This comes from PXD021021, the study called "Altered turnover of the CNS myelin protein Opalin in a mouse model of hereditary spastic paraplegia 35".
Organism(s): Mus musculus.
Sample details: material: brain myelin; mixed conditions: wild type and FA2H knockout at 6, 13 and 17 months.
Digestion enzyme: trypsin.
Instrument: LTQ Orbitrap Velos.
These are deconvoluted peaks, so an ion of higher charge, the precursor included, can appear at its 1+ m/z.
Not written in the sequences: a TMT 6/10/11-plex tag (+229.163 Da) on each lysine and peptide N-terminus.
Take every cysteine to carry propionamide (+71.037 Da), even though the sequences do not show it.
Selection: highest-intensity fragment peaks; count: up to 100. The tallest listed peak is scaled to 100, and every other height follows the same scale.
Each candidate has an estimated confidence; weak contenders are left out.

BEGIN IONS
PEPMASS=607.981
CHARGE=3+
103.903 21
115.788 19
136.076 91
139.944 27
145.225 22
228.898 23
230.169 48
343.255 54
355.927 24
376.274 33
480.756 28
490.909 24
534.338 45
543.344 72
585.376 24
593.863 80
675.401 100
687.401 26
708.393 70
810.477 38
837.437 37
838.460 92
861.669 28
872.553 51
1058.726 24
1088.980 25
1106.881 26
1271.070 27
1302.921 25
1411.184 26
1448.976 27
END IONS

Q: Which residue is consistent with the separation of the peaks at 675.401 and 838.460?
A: For a gap of 163.059, the match is tyrosine (Y), with residue mass 163.063.

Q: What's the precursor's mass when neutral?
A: M = (m/z − 1.00728) × 3 = 1820.921 Da.

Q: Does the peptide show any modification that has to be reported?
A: Yes. Modification(s): oxidation on M7.

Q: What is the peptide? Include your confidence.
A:
1. IGAFGYM[Oxidation]ECSAK | 0.99

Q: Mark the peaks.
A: 136.076: imm Y, 230.169: cleaved tag, 343.255: b1, 376.274: y1, 534.338: y3, 675.401: b5, 708.393: y4, 837.437: y5, 838.460: b6

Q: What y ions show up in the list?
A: y1, y3, y4 and y5.

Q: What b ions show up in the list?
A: b1, b5 and b6.

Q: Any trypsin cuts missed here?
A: It has none.